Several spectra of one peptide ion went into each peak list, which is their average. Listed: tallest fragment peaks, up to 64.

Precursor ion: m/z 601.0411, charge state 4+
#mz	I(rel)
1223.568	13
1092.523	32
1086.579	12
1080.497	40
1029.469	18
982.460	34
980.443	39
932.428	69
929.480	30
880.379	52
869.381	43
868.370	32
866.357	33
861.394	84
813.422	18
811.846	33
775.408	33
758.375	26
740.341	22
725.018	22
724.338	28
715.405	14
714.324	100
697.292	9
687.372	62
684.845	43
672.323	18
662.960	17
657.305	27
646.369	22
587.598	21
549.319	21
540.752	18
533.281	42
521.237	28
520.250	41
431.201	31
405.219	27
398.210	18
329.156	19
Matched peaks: y3 +VMR 405.219, y4 +D 520.250, y5 +H 657.305, y5^2+ 329.156, y6 +G 714.324, y7 +F 861.394, y7^2+ 431.201, y8 +A 932.428, y14^2+ 811.846, y15^2+ +H 880.379, y17^3+ +NL 662.960, y18^2+ +A 1029.469, y19^3+ +L 724.338, y6-NH3 697.292
Putative peptide: VMLANLHGEEDIFAFGHDVMR [very high, 99%]
Modifications: none | Order not fixed by the main ion series: V1-M2, N5-L6, G8-F13, V19-R21

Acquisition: The sample comes from Zea mays. Fragmentation mode: CID.